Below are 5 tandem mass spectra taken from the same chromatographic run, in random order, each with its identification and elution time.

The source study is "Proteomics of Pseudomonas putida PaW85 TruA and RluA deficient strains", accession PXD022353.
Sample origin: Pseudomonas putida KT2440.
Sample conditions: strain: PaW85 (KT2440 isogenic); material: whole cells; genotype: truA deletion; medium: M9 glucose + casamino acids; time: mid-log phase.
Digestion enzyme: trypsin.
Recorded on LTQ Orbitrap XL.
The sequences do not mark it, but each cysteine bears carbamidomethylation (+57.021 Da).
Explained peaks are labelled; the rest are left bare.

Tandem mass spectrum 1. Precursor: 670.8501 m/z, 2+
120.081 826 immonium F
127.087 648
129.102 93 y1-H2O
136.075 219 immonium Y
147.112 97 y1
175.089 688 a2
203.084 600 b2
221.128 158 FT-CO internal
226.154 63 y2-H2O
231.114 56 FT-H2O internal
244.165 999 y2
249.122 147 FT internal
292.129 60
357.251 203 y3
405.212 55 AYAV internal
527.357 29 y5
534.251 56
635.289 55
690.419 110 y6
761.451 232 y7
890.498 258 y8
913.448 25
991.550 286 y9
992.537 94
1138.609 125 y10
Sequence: AMFTEAYAVIPK
Confidence: confident
Also possible: none in contention
RT: 171.8 min

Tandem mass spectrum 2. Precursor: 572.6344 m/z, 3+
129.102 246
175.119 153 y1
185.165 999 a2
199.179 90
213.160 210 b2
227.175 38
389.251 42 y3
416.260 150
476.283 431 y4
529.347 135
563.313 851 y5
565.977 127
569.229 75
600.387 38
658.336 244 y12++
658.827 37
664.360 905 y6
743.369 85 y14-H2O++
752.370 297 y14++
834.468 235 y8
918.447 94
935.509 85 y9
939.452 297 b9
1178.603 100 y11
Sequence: LVSTHNETGLTSSLTR
Confidence: confident
Also possible: none in contention
RT: 88.6 min

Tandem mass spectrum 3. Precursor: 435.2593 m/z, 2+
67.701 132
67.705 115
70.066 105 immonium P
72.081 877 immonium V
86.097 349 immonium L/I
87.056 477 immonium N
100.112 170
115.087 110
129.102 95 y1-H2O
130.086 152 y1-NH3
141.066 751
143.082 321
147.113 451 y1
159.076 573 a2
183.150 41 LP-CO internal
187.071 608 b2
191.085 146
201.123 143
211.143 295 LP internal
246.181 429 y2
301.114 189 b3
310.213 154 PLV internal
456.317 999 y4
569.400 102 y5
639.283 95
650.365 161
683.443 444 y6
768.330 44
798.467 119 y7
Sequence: ADNLPLVK
Confidence: confident
Also possible: none in contention
RT: 90.8 min

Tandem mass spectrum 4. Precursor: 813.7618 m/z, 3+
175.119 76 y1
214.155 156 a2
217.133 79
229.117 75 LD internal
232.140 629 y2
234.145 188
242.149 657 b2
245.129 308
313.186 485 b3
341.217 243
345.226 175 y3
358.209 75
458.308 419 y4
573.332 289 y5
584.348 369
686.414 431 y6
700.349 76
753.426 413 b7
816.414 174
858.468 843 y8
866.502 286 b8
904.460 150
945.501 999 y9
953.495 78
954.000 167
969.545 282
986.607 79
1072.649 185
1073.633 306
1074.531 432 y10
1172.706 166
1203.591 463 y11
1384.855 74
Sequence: LQALQAQILDAAEESGDLDLLGR
Confidence: confident
Also possible: none in contention
RT: 243.7 min

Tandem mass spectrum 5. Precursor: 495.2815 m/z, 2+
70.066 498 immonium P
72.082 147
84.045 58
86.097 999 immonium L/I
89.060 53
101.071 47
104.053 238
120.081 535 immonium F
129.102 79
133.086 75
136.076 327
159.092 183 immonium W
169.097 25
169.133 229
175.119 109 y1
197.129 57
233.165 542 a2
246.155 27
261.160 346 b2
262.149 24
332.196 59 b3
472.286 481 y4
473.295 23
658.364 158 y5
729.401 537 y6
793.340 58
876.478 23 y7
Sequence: LFAWPSLR
Confidence: confident
Also possible: none in contention
RT: 188.3 min